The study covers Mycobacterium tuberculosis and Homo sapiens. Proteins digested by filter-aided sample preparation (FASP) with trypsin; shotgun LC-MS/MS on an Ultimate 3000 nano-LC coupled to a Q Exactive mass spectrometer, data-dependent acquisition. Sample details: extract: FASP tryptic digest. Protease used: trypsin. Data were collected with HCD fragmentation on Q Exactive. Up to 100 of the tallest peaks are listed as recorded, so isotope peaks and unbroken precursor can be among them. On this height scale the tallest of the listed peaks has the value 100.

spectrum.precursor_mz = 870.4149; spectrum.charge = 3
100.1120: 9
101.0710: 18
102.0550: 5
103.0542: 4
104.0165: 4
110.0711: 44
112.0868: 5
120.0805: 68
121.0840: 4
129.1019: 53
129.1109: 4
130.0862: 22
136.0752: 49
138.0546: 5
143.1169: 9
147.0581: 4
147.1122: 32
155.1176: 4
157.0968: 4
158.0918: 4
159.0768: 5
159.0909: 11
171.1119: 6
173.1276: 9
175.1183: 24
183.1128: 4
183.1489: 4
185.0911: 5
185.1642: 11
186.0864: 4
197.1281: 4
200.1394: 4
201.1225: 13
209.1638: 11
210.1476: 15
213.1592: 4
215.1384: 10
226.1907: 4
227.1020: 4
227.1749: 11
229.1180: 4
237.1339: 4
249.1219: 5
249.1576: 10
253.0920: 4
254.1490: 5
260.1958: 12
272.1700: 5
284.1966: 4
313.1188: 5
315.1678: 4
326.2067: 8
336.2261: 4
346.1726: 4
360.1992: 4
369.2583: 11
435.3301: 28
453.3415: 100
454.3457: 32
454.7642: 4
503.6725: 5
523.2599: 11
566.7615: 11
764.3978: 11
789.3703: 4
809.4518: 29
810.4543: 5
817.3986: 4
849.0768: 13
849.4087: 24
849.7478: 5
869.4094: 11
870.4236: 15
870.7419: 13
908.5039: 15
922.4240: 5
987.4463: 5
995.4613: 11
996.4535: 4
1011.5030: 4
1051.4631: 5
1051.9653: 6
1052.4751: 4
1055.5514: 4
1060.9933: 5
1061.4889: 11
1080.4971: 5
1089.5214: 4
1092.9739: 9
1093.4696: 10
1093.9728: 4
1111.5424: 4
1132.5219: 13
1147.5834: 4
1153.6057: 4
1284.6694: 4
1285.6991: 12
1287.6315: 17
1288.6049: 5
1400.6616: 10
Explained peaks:
102.0550	E immonium
110.0711	H immonium
112.0868	R-NH3 immonium
120.0805	F immonium
121.0840	F immonium isotope
129.1019	y1-H2O
130.0862	y1-NH3
147.1122	y1
185.1642	a2
213.1592	b2
260.1958	y2
369.2583	b3
454.7642	b8^2+
566.7615	y9^2+
809.4518	b7
810.4543	b7 isotope
849.0768	precursor-CH4SO^3+
849.4087	precursor-CH4SO^3+ isotope
849.7478	precursor-CH4SO^3+ 2nd isotope
908.5039	b8
922.4240	b16^2+
995.4613	y8
1051.4631	b18^2+
1051.9653	b18^2+ isotope
1052.4751	b18^2+ 2nd isotope
1055.5514	b9
1092.9739	b19-H2O^2+
1093.4696	b19-H2O^2+ isotope
1093.9728	b19-H2O^2+ 2nd isotope
1132.5219	y9
Suggested sequence: LVRPEVDVM[Oxidation]CTAFHDNEETFLK
Chance of being right: 99%
Modifications: oxidation on M9 | Precursor mass error: -2.8 ppm | Bond coverage: 11 of 21 | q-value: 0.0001 | Protein: Albumin (ALB, P02768) | Residues whose order the peaks leave open: L1-V2, P4-D7, C10-F13, D15-N16, T19-F20